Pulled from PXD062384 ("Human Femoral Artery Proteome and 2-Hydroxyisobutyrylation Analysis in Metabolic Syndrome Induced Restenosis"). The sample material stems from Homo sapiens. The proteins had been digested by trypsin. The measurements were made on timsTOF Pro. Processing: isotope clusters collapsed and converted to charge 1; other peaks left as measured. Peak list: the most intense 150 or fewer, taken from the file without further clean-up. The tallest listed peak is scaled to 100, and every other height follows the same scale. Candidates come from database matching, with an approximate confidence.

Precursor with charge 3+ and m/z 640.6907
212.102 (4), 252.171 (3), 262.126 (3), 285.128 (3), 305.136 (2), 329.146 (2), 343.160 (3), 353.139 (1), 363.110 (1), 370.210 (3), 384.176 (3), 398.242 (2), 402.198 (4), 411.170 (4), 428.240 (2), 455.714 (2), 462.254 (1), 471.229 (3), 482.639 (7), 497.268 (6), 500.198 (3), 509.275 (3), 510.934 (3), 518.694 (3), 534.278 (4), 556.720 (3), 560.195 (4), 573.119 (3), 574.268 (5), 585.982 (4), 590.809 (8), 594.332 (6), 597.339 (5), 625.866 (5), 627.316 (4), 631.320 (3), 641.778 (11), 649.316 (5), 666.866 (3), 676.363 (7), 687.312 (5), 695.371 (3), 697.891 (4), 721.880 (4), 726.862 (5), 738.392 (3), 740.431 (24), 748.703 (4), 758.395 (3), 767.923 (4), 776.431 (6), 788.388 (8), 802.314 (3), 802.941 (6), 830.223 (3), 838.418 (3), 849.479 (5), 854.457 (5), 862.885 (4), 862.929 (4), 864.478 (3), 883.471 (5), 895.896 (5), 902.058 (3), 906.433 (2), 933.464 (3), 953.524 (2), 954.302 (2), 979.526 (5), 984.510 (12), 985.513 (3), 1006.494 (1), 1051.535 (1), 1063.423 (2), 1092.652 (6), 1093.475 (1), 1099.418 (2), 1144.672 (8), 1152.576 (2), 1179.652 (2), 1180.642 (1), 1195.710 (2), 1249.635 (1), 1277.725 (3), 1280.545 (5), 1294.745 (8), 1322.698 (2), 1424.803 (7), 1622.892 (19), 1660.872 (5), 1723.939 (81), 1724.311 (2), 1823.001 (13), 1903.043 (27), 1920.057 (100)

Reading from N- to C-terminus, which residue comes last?
Lysine (K)

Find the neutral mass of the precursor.
1919.050 Da = 3 × (m/z − 1.00728).

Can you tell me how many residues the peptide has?
18 residues long.

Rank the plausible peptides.
PVTAQETTRPVPAPTNLK
Assignment confidence: 0.99

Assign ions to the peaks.
329.146 (internal AQE); 497.268 (b5); 590.809 (b11++); 740.431 (y7); 767.923 (y14-NH3++); 776.431 (y14++); 802.941 (y15-H2O++); 984.510 (b9); 985.513 (b9 13C); 1092.652 (y10); 1277.725 (y12-NH3); 1294.745 (y12); 1622.892 (y15); 1660.872 (b16); 1723.939 (y16); 1823.001 (y17); 1920.057 (precursor)

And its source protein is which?
Collagen alpha-1(XII) chain (COL12A1, Q99715), residues 1645 to 1662.